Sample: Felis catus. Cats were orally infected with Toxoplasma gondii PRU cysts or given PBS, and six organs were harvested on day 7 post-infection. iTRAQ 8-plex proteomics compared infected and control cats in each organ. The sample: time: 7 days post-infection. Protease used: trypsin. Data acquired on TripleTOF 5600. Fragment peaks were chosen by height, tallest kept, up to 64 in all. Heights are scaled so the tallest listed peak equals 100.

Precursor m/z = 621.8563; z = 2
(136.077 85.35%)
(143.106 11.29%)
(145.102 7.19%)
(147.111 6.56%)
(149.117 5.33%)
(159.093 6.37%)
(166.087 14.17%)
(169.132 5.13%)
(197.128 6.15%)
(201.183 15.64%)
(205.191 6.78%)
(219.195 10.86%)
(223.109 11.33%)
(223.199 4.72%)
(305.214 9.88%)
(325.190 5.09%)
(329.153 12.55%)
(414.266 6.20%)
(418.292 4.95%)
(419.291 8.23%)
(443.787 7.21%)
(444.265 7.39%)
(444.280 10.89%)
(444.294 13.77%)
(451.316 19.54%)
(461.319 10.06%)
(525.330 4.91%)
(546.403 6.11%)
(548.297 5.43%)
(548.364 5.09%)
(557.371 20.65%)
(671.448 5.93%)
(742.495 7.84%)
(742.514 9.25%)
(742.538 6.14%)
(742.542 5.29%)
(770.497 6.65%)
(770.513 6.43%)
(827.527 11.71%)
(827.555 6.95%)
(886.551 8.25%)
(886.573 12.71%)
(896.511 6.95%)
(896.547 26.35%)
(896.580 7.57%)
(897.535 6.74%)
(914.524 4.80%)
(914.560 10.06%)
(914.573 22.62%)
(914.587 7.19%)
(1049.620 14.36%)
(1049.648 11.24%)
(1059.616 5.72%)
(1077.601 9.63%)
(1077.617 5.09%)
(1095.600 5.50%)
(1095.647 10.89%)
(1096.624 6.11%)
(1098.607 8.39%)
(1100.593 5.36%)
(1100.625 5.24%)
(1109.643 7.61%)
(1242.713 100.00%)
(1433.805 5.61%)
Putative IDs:
1) (+304.21)-RLPVGSYF (confidence 0.99)
Elemental formula: C52[13C]7H91N14[15N]O14
Calculated monoisotopic mass: 1241.7075 Da
Error: -7.6 ppm
Explained intensity: 50%
Cleavages seen: 6 of 7
Taxon: Felis catus
Precursor neutral mass: 1241.698 Da
Peak assignments:
* 136.077 = imm(Y)
* 166.087 = y1
* 305.214 = tag ion
* 329.153 = y2
* 414.266 = b5++
* 461.319 = b1
* 546.403 = a2
* 557.371 = b2-NH3
* 671.448 = b3
* 770.513 = b4
* 827.527 = b5
* 886.573 = a6
* 896.547 = b6-H2O
* 897.535 = b6-NH3
* 914.573 = b6
* 1059.616 = b7-H2O
* 1077.617 = b7
* 1242.713 = parent